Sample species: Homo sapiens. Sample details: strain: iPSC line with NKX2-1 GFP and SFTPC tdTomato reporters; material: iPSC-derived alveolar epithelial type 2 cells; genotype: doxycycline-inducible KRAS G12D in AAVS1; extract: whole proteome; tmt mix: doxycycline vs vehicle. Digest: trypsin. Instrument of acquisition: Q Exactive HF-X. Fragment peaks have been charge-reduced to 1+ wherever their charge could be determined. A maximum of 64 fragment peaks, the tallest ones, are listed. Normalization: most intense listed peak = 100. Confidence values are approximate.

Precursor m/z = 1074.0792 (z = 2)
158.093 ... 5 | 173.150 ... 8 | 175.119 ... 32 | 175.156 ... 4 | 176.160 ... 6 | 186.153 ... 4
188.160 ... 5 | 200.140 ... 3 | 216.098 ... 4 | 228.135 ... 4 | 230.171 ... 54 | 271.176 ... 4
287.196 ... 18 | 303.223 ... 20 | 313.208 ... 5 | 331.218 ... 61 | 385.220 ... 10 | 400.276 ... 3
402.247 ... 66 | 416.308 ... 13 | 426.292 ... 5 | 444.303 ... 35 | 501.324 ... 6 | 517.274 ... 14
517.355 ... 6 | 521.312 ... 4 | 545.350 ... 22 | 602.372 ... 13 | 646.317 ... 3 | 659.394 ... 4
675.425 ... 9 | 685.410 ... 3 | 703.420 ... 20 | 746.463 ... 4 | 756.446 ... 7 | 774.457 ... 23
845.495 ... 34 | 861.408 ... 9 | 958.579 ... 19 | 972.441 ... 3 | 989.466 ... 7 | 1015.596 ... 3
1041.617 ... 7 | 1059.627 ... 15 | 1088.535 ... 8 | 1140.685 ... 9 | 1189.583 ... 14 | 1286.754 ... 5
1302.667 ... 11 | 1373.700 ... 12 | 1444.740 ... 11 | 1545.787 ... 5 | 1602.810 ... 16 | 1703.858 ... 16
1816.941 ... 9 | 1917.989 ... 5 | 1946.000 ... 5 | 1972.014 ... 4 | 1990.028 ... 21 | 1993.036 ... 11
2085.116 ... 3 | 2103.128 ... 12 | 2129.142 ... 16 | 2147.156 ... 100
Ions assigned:
175.119  y(1)
402.247  y(3)
517.274  y(4)
646.317  y(5)
861.408  y(7)
989.466  y(8)
1088.535  y(9)
1189.583  y(10)
1302.667  y(11)
1373.700  y(12)
1444.740  y(13)
1545.787  y(14)
1602.810  y(15)
1703.858  y(16)
1816.941  y(17)
331.218  b(1)
444.303  b(2)
545.350  b(3)
602.372  b(4)
703.420  b(5)
774.457  b(6)
845.495  b(7)
958.579  b(8)
1059.627  b(9)
1286.754  b(11)
158.093  y(1)-NH3
271.176  y(2)-NH3
385.220  y(3)-NH3
972.441  y(8)-NH3
426.292  b(2)-H2O
685.410  b(5)-H2O
756.446  b(6)-H2O
1041.617  b(9)-H2O
1140.685  b(10)-H2O
303.223  a(1)
416.308  a(2)
517.355  a(3)
675.425  a(5)
746.463  a(6)
2147.156  prec
200.140  VQ-CO internal
216.098  QS internal
228.135  VQ internal
230.171  intact tag
Proposed peptide: (+229.16)-TLTGTAALTVQSQEDNLR
Posterior probability: 99%
Mods: a TMT 6/10/11-plex tag on the N-terminus
Molecular formula: C87[13C]4H156N25[15N]O33
Calculated monoisotopic mass: 2146.1433 Da
Bonds covered: 15 of 17
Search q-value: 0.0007
Source protein: Leukotriene A-4 hydrolase (LTA4H, P09960)
Position in protein: 34-51
Species: Homo sapiens
Order not shown by the fragments: S12-Q13, N16-L17